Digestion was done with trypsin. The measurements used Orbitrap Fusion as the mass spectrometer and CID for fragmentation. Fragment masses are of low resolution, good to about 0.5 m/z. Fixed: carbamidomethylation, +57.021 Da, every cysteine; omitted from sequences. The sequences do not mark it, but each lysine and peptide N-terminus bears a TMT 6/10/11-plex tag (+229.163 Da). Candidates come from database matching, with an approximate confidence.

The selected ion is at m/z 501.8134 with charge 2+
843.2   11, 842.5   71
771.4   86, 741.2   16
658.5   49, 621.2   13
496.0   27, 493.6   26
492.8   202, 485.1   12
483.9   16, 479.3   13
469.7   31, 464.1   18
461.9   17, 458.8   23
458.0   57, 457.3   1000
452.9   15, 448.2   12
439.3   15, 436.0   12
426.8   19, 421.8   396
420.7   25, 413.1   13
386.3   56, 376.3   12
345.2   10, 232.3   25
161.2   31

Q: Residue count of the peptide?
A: Length: 8 residues.

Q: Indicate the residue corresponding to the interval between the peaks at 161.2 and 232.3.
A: The residue matching the gap of 71.1 is alanine (A), residue mass 71.0.

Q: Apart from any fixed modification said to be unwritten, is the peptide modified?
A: No modifications to list.

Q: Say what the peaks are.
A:
492.8 → parent-H2O^2+
771.4 → b5
842.5 → b6
658.5 → b4
161.2 → y2
232.3 → y3

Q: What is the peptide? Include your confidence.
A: FAPLIAAA, near certain, 99%